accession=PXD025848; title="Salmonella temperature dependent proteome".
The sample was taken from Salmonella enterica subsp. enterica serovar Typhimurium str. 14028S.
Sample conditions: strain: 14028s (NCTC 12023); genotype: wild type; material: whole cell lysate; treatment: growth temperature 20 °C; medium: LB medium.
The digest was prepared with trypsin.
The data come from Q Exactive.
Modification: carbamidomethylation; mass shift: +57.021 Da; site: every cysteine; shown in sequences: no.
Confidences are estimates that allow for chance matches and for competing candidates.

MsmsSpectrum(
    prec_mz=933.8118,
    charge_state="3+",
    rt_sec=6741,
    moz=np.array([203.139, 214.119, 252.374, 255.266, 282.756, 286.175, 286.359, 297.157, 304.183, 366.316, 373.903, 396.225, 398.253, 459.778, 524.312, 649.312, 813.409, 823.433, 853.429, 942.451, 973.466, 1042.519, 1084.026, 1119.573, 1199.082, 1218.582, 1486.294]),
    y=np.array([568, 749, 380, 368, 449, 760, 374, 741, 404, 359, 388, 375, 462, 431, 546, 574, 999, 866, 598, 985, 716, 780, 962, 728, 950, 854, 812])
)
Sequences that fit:
1. TLAEGQNVEFEIQDGQKGPAAVNVTAI - 90%
Molecular formula: C121H195N33O43; Monoisotopic mass: 2798.4087 Da; Intensity explained: 42%; Bonds covered: 7 of 26; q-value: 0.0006; Source protein: Cold shock-like protein CspC (cspC, P0A9Y9); Protein positions: 43-69; Taxon: Salmonella typhimurium
Explained peaks: y2 = 203.139; b3 = 286.175; int(GPAA) = 297.157; y3 = 304.183; b8 = 813.409; b9 = 942.451; b21-NH3 2+ = 1084.026; b23 2+ = 1199.082; b11 = 1218.582